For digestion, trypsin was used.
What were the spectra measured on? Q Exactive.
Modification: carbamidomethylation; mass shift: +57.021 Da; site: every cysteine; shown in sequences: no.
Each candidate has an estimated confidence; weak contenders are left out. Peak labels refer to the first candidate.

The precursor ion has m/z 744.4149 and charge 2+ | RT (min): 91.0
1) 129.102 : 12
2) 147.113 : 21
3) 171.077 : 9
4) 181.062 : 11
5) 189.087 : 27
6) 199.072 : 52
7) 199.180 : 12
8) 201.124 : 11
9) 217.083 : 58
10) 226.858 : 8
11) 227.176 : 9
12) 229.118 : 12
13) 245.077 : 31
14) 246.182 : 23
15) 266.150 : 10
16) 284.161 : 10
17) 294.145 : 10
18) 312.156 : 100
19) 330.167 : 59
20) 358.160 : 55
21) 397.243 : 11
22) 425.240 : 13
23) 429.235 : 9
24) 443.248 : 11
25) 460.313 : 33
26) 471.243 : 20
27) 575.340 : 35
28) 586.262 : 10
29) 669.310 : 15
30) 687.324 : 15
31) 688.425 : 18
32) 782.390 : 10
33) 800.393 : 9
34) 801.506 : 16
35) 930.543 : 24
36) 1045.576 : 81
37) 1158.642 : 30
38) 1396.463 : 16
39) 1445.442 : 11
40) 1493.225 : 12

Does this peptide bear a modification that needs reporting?
The answer is no.

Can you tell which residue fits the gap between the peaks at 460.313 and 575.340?
Delta = 115.027; match: aspartate (D) (residue mass 115.027).

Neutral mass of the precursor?
1486.815 Da; that is (m/z − 1.00728) times 2.

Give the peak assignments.
147.113 y1, 246.182 y2, 460.313 y4, 575.340 y5, 688.425 y6, 801.506 y7, 930.543 y8, 1045.576 y9, 217.083 b2, 330.167 b3, 443.248 b4, 687.324 b6, 800.393 b7, 129.102 y1-H2O, 199.072 b2-H2O, 312.156 b3-H2O, 425.240 b4-H2O, 669.310 b6-H2O, 782.390 b7-H2O, 189.087 a2, 199.180 int. II-CO, 201.124 int. SI, 227.176 int. II, 229.118 int. ID, 245.077 int. DE, 358.160 int. IDE, 429.235 int. SIID, 471.243 int. IIDE

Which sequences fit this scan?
{"ESIIDELLDTLVK": "99%"}

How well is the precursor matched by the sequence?
From the calculated m/z, 744.4138, an error of +1.5 ppm follows.